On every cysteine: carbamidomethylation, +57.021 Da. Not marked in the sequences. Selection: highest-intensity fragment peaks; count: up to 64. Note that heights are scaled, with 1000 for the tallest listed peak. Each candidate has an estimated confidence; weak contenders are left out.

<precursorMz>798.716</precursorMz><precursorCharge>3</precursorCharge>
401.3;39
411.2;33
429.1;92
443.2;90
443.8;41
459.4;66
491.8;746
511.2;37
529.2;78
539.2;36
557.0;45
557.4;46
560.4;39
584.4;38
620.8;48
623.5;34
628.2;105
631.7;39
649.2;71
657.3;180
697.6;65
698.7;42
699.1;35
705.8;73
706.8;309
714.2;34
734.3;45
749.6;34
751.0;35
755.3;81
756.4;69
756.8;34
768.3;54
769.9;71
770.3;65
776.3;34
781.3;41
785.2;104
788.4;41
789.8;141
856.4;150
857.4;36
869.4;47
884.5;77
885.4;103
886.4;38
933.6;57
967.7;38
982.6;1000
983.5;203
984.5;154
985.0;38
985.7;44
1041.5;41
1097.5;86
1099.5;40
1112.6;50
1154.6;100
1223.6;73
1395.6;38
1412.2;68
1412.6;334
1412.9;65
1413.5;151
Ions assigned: 459.4 = y4 | 560.4 = y5 | 788.4 = y7 | 885.4 = y8 | 443.2 = y8^2 | 982.6 = y9 | 491.8 = y9^2 | 1097.5 = y10 | 1154.6 = y11 | 705.8 = y13^2 | 769.9 = y14^2 | 869.4 = y16^2 | 933.6 = y17^2 | 401.3 = b4 | 529.2 = b5 | 657.3 = b6 | 785.2 = b7 | 856.4 = b8 | 1112.6 = b10 | 620.8 = b11^2 | 649.2 = b12^2 | 1412.6 = b13 | 706.8 = b13^2 | 755.3 = b14^2 | 511.2 = b5-H2O | 768.3 = b7-NH3 | 857.4 = b8 iso1 | 886.4 = y8 iso1 | 983.5 = y9 iso1
Suggested sequence: GQQSQQQAQQQGDPPPMTAIQK (99%)
Calculated monoisotopic mass: 2393.1394 Da; Share of listed intensity explained: 68%; Bond coverage: 14 of 21; Protein match: Eukaryotic peptide chain release factor GTP-binding subunit (AB1Y20_011655, A0AB34IKF1)

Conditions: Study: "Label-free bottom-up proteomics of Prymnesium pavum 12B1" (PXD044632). Derived from Prymnesium parvum. Sample details: strain: 12B1; material: lyophilized cell pellet; extract: tryptic peptides (urea/SDS lysate). The peptides result from digestion with trypsin. Instrument: Orbitrap Fusion; fragmentation: CID. Fragment tolerance: 0.5 m/z.